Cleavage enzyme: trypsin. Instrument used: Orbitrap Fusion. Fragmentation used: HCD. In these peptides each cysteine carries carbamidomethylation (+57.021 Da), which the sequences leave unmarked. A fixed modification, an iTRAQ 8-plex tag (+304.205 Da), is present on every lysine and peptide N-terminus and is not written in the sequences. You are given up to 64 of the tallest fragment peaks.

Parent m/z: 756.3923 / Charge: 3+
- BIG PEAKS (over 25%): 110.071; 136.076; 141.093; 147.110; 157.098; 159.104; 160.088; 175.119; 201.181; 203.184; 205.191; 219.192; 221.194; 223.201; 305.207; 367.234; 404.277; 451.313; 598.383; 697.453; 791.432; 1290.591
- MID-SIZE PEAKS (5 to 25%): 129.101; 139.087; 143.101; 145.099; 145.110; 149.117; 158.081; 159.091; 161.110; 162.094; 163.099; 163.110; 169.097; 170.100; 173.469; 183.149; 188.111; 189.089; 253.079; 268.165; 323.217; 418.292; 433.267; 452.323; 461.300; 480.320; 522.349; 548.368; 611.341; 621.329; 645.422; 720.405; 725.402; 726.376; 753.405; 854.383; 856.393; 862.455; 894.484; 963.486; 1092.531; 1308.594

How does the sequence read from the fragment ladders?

Given a precursor m/z of 756.3923 and a charge of 3+, the neutral mass equals 2266.155 Da.

y series, reading in from the C-terminus, initial value water plus a proton (19.018):
y1 451.313: +432.295 = K(+304.21)
y2 598.383: +147.070 = F
y3 697.453: +99.070 = V
What is left from the last y ion to MH+: 1569.71 = a gap of unknown composition

b series | from N-terminus | start H+ (1.007):
b1 404.277: +403.270 = V with the terminal +304.21
b2 461.300: +57.023 = G
b3 621.329: +160.029 = C(+57.02)
b4 720.405: +99.076 = V
b5 791.432: +71.027 = A
b7 963.486: +172.054 = possibly D + G (order not shown)
b8 1092.531: +129.045 = E
b10 1308.594: +216.063 = possibly D + T, or E + S (order not shown)

Across the two ladders, b 1308.594 to the complement of y 697.453: 262.12 = possibly V + Y (order not shown)

From these steps alone: VGCVA<172.054>E<216.063><262.12>VFK.

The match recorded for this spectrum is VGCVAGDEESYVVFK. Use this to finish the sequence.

GD weighs 172.048, for the gap of 172.054.
ES weighs 216.075, for the gap of 216.063.
YV weighs 262.132, for the gap of 262.12.
The peptide's calculated mass is 2266.176 Da.

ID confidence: 0.99
Explained peaks:
| m/z | ion |
|---|---|
| 136.076 | immonium Y |
| 404.277 | b1 |
| 451.313 | y1 |
| 461.300 | b2 |
| 598.383 | y2 |
| 621.329 | b3 |
| 697.453 | y3 |
| 720.405 | b4 |
| 791.432 | b5 |
| 963.486 | b7 |
| 1092.531 | b8 |
| 1290.591 | b10-H2O |
| 1308.594 | b10 |